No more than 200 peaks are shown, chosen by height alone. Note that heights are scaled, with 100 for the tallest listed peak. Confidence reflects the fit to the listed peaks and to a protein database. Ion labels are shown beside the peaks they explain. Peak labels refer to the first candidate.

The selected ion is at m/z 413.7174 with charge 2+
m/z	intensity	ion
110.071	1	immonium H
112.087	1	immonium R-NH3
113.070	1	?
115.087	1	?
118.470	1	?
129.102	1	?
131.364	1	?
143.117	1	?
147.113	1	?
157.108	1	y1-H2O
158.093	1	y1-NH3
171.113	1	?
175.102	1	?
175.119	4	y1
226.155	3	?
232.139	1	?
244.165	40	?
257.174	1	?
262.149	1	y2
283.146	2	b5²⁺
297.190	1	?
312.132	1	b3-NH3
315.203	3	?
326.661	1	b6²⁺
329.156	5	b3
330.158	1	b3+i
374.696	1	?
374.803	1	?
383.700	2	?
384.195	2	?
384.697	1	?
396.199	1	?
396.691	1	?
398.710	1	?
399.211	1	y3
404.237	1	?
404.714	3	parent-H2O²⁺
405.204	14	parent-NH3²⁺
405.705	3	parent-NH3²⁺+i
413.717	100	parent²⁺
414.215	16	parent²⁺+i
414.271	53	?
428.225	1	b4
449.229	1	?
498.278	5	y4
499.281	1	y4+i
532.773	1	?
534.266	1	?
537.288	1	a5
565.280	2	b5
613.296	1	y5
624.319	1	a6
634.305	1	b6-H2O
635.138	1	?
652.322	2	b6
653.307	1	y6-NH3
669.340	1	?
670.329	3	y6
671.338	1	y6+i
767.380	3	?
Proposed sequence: RGDVHSR (99%)
Modified residues: none; Chemical formula: C32H55N15O11; Theoretical neutral mass: 825.4205 Da; Precursor mass error: -0.4 ppm; Intensity explained: 58%; Bond coverage: 6 of 6; Protein match: Large ribosomal subunit protein bL17 (rplQ, B2UL54); Protein positions: 57-63; Organism: Akkermansia muciniphila; Order not fixed by the main ion series: none

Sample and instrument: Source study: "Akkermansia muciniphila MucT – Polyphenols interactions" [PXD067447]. Material from Akkermansia muciniphila ATCC BAA-835 was analysed. The protein sample was treated with trypsin for digestion. How were the spectra acquired? On Orbitrap Exploris 480, using HCD.